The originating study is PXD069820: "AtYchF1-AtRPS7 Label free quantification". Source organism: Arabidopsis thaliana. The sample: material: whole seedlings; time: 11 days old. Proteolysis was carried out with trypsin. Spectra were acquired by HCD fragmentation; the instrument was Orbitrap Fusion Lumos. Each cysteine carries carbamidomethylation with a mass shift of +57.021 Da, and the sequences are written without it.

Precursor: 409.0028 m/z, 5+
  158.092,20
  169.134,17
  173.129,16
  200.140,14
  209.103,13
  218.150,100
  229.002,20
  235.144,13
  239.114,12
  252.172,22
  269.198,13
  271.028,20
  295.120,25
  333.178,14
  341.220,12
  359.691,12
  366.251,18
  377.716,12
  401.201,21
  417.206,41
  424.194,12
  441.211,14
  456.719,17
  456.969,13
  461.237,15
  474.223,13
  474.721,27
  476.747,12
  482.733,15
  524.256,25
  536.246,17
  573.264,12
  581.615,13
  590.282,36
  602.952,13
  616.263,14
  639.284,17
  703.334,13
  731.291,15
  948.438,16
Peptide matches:
1. INAHTVKDDVDDKEQDAK (high)
Mods: none
Error: +0.8 ppm
Intensity explained: 51%
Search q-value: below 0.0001
Identified fragments:
  158.092,20 (unassigned)
  169.134,17 (unassigned)
  173.129,16 (unassigned)
  200.140,14 (a_2)
  209.103,13 (internal-AH)
  218.150,100 (y_2)
  229.002,20 (unassigned)
  235.144,13 (unassigned)
  239.114,12 (internal-HT)
  252.172,22 (unassigned)
  269.198,13 (unassigned)
  271.028,20 (unassigned)
  295.120,25 (unassigned)
  333.178,14 (y_3)
  341.220,12 (unassigned)
  359.691,12 (y_6++)
  366.251,18 (unassigned)
  377.716,12 (unassigned)
  401.201,21 (unassigned)
  417.206,41 (y_7++)
  424.194,12 (internal-NAHT)
  441.211,14 (unassigned)
  456.719,17 (unassigned)
  456.969,13 (unassigned)
  461.237,15 (y_4)
  474.223,13 (unassigned)
  474.721,27 (y_8++)
  476.747,12 (unassigned)
  482.733,15 (unassigned)
  524.256,25 (y_9++)
  536.246,17 (unassigned)
  573.264,12 (y_5-NH3)
  581.615,13 (y_15+++)
  590.282,36 (y_5)
  602.952,13 (unassigned)
  616.263,14 (unassigned)
  639.284,17 (y_11++)
  703.334,13 (y_12++)
  731.291,15 (unassigned)
  948.438,16 (y_8)